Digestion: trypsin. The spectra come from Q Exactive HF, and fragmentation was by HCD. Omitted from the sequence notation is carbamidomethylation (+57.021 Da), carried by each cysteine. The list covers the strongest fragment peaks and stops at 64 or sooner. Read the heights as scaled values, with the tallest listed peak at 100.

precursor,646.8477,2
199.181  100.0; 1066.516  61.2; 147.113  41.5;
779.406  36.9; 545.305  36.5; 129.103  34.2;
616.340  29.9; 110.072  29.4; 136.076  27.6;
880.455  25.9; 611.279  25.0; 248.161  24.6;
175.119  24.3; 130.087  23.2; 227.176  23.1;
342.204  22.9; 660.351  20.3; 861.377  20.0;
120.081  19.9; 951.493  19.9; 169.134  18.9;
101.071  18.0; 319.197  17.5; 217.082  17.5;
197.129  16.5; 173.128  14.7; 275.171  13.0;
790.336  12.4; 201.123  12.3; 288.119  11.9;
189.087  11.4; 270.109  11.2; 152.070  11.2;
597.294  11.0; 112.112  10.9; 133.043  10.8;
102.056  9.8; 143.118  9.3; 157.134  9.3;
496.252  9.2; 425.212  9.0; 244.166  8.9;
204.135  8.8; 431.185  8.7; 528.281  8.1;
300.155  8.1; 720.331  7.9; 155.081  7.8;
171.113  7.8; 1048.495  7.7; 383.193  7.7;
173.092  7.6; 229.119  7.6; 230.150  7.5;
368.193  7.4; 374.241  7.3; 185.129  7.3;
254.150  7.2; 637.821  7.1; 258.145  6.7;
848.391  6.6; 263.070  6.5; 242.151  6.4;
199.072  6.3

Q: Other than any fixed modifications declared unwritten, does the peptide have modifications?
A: No modification to report.

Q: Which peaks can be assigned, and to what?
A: 175.119 y1+, 545.305 y5+, 616.340 y6+, 779.406 y7+, 880.455 y8+, 951.493 y9+, 1066.516 y10+, 227.176 b2+, 342.204 b3+, 528.281 y5-NH3+, 199.181 a2+, 270.109 internal DAT-H2O, 288.119 internal DAT, 300.155 internal IDA, 136.076 immonium Y

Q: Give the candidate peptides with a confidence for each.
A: LIDATYAPTATR
Confidence: 99%

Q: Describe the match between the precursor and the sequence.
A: The m/z should be 646.8459 in theory, so the error is +2.8 ppm.

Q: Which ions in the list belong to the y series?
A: y1, y5, y6, y7, y8, y9 and y10.

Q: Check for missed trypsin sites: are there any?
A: None present.